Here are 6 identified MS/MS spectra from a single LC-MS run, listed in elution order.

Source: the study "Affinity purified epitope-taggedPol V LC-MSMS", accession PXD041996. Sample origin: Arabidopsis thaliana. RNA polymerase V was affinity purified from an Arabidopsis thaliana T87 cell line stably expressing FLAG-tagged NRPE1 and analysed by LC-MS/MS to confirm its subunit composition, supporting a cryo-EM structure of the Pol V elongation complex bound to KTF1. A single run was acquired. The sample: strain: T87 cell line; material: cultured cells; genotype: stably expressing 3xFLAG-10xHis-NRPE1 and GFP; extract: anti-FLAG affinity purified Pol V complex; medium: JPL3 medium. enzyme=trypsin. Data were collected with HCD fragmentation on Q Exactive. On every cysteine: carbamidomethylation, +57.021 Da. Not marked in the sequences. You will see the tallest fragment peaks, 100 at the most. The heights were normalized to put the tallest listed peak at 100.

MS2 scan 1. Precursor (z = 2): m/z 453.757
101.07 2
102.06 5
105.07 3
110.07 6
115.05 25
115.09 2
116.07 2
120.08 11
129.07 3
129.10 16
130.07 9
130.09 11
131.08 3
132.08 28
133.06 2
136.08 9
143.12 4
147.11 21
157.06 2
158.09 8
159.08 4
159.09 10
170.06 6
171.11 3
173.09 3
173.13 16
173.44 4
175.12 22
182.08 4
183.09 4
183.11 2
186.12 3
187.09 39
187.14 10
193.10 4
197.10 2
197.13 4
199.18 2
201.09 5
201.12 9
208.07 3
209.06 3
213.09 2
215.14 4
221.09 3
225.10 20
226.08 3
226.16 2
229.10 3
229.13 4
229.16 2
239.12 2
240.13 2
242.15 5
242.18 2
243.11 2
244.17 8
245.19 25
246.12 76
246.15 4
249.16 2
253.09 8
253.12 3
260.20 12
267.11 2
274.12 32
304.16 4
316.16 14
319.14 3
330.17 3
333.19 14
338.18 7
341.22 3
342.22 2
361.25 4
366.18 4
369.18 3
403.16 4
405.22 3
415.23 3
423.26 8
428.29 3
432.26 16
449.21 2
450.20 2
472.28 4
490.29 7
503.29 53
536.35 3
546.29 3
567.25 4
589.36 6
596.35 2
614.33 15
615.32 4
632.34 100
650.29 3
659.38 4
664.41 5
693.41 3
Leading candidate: NQGAIYLK
Estimated confidence: 90%
Modifications: none
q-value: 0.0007
Observed mass: 905.499 Da
Fragment annotation: 147.11: y1+, 260.20: y2+, 423.26: y3+, 536.35: y4+, 664.41: y6+, 243.11: b2+, 129.10: y1-H2O+, 130.09: y1-NH3+, 225.10: b2-H2O+, 226.08: b2-NH3+, 101.07: Imm-Q, 136.08: Imm-Y

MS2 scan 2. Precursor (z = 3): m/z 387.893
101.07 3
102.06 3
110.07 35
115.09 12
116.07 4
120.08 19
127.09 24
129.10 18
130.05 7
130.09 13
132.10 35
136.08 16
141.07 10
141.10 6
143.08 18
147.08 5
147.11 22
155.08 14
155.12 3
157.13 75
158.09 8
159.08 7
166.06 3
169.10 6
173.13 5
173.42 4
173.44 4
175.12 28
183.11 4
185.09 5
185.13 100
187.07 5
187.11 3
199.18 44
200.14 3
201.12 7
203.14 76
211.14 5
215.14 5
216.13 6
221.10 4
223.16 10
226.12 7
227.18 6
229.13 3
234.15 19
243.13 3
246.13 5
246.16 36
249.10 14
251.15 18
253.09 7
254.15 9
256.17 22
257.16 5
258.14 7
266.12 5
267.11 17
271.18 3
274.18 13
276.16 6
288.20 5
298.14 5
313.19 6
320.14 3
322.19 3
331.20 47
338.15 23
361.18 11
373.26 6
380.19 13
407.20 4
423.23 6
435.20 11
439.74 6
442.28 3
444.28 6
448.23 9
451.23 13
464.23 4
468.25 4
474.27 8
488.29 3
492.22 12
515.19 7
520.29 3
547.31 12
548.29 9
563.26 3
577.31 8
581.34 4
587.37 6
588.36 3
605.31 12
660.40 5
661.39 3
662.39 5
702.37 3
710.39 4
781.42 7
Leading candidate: LLGPAEHIPSK
Estimated confidence: 99%
Modifications: none
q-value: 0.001
Observed mass: 1160.657 Da
Fragment annotation: 147.11: y1+, 234.15: y2+, 331.20: y3+, 444.28: y4+, 781.42: y7+, 439.74: y8++, 468.25: y9++, 227.18: b2+, 129.10: y1-H2O+, 130.09: y1-NH3+, 216.13: y2-H2O+, 313.19: y3-H2O+, 199.18: a2+, 581.34: p++, 102.06: Imm-E, 110.07: Imm-H

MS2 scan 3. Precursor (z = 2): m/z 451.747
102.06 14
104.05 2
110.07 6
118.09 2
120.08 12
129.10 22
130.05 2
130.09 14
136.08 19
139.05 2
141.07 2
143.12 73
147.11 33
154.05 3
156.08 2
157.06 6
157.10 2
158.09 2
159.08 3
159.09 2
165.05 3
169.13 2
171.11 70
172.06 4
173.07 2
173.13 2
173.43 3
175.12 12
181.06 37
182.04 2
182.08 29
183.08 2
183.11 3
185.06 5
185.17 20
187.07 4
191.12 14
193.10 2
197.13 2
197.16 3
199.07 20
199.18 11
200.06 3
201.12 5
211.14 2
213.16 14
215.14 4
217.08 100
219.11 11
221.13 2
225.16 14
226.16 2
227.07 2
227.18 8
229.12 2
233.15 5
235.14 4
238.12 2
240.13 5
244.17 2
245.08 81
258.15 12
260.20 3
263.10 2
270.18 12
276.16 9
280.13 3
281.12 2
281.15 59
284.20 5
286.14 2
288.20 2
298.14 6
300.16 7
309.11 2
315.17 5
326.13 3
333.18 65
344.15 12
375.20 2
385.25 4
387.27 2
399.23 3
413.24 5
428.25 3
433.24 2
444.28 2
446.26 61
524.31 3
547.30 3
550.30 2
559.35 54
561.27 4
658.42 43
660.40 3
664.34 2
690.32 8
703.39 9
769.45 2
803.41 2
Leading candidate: DEVLLGEK
Estimated confidence: 99%
Modifications: none
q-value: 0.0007
Observed mass: 901.479 Da
Fragment annotation: 147.11: y1+, 276.16: y2+, 333.18: y3+, 446.26: y4+, 559.35: y5+, 658.42: y6+, 245.08: b2+, 344.15: b3+, 129.10: y1-H2O+, 130.09: y1-NH3+, 258.15: y2-H2O+, 315.17: y3-H2O+, 428.25: y4-H2O+, 769.45: y7-H2O+, 227.07: b2-H2O+, 326.13: b3-H2O+, 217.08: a2+, 143.12: int LG-CO, 159.08: int GE-CO, 171.11: int LG, 185.17: int VL-CO, 187.07: int GE, 199.18: int LL-CO, 201.12: int EV-CO, 213.16: int VL, 227.18: int LL, 229.12: int EV, 284.20: int LLG, 300.16: int LGE, 413.24: int LLGE, 102.06: Imm-E

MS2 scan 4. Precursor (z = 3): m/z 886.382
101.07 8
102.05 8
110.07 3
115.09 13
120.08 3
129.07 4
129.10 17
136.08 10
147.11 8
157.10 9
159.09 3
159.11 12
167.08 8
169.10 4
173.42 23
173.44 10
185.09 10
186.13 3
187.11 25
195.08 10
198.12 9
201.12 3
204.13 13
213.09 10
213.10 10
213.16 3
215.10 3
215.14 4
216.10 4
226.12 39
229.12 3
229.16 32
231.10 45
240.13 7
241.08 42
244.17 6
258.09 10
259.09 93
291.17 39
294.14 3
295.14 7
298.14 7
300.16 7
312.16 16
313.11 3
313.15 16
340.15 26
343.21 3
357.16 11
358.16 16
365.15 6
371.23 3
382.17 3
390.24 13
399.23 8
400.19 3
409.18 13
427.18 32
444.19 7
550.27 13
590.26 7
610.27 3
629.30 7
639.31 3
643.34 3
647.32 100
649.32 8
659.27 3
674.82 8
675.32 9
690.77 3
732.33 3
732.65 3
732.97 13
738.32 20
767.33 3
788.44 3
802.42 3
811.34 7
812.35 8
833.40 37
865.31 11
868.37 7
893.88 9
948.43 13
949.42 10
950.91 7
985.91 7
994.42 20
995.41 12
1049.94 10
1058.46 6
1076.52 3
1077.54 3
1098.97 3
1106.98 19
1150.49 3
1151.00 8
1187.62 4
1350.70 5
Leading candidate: EEVSPQSNYCDASNKDWPCVSGK
Estimated confidence: 99%
Modifications: only the fixed ones
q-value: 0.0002
Observed mass: 2656.124 Da
Fragment annotation: 147.11: y1+, 204.13: y2+, 291.17: y3+, 390.24: y4+, 550.27: y5+, 647.32: y6+, 833.40: y7+, 948.43: y8+, 1076.52: y9+, 639.31: y11++, 674.82: y12++, 732.33: y13++, 812.35: y14++, 893.88: y15++, 950.91: y16++, 994.42: y17++, 1058.46: y18++, 1106.98: y19++, 1150.49: y20++, 767.33: y20+++, 259.09: b2+, 358.16: b3+, 129.10: y1-H2O+, 186.13: y2-H2O+, 187.11: y2-NH3+, 629.30: y6-H2O+, 985.91: y17-NH3++, 1049.94: y18-NH3++, 241.08: b2-H2O+, 340.15: b3-H2O+, 427.18: b4-H2O+, 102.05: a1+, 231.10: a2+, 157.10: int SP-CO, 167.08: int SP-H2O, 185.09: int SP, 198.12: int PQ-CO, 201.12: int EV-CO, 216.10: int QS, 226.12: int PQ, 229.12: int EV, 258.09: int PC, 295.14: int SPQ-H2O, 313.15: int SPQ, 357.16: int PCV, 365.15: int SNY, 400.19: int SPQS, 444.19: int PCVS, 590.26: int PQSNY, 101.07: Imm-Q, 136.08: Imm-Y, 159.09: Imm-W, 675.32: y12++ 13C, 1151.00: y20++ 13C

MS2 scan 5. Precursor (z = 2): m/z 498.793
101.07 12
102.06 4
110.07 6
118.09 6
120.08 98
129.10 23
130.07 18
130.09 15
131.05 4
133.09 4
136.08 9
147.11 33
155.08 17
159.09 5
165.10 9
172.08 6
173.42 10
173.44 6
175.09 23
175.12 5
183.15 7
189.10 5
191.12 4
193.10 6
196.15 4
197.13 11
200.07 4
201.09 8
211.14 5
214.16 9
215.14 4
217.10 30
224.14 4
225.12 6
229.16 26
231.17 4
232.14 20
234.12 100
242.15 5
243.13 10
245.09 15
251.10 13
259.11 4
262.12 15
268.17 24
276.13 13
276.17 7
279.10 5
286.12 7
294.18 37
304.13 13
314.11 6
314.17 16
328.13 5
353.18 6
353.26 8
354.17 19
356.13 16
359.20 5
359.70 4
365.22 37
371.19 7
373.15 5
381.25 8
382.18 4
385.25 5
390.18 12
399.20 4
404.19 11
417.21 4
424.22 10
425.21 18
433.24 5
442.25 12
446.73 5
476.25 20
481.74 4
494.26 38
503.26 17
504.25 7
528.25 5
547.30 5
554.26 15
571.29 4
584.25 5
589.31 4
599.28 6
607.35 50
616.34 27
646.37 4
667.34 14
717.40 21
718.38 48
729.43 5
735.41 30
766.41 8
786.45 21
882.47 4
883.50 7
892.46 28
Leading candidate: LPGILVGDGR
Estimated confidence: 90%
Modifications: none
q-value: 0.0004
Observed mass: 995.571 Da
Fragment annotation: 175.12: y1+, 232.14: y2+, 404.19: y4+, 503.26: y5+, 616.34: y6+, 729.43: y7+, 365.22: y7++, 786.45: y8+, 883.50: y9+, 442.25: y9++, 211.14: b2+, 268.17: b3+, 381.25: b4+, 183.15: a2+, 353.26: a4+
Probable co-eluting peptide: NFQIEAFK, 2+, precursor 498.76. Ions: 147.11: y1+, 262.12: b2+, 294.18: y2+, 390.18: b3+, 494.26: y4+, 607.35: y5+, 735.41: y6+, 882.47: y7+

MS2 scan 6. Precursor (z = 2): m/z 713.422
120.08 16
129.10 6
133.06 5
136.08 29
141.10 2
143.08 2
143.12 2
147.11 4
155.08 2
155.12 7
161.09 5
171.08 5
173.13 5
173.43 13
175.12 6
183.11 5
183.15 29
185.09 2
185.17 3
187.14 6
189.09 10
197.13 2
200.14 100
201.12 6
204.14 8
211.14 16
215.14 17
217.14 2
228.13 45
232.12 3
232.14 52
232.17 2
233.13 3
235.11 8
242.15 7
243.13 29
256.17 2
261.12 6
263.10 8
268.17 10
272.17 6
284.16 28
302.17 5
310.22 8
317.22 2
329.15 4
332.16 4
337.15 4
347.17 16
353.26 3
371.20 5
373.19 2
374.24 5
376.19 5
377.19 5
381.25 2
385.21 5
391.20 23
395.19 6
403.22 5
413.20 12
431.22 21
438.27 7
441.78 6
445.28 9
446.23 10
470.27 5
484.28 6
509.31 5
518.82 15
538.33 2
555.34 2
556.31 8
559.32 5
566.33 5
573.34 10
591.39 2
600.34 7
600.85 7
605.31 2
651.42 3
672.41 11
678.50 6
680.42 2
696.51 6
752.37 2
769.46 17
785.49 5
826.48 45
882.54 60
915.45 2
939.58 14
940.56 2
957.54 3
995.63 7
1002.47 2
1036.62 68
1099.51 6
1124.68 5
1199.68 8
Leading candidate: STIELPLVQAGLGK
Estimated confidence: 99%
Modifications: none
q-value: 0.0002
Observed mass: 1424.829 Da
Fragment annotation: 147.11: y1+, 204.14: y2+, 317.22: y3+, 374.24: y4+, 445.28: y5+, 573.34: y6+, 672.41: y7+, 785.49: y8+, 882.54: y9+, 441.78: y9++, 995.63: y10+, 1124.68: y11+, 189.09: b2+, 302.17: b3+, 431.22: b4+, 129.10: y1-H2O+, 556.31: y6-NH3+, 171.08: b2-H2O+, 284.16: b3-H2O+, 413.20: b4-H2O+, 161.09: a2+, 403.22: a4+, 228.13: int GLG, 242.15: int AGL, 310.22: int PLV, 438.27: int PLVQ, 509.31: int PLVQA, 566.33: int PLVQAG